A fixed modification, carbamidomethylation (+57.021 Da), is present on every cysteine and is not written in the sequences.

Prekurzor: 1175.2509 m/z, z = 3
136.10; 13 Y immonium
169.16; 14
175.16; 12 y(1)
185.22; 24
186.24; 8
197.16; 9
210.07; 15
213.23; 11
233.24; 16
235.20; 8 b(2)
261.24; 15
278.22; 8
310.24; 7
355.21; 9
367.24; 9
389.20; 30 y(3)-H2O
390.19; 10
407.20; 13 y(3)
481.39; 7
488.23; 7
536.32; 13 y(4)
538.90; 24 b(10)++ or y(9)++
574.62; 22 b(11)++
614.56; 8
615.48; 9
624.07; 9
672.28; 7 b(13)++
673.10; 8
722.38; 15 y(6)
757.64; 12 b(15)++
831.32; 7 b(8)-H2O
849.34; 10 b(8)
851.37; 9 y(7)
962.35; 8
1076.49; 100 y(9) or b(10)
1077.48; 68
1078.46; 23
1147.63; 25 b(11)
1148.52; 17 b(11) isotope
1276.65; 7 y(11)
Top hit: HPVDIATDLNAPVLGLYGGQDTSIPQESVETMR [very likely]
Molecular formula: C152H243N41O53S; Monoisotopic mass: 3522.7301 Da; Matched intensity: 53%; Bond coverage: 11 of 32; Measured neutral mass: 3522.731 Da; Order not shown by the fragments: H1-P2, V3-D8, L9-A11, P12-V13, L14-G15, L16-T22, S23-Q26, S28-V29, T31-M32

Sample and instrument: The biological material was derived from Salmonella phage SPN3US. Experimental condition: material: cells; medium: M9CA medium with glucose. The enzyme used for digestion was trypsin. Spectra from Orbitrap Fusion Lumos. Low-resolution MS/MS; allow 0.5 m/z on fragment masses.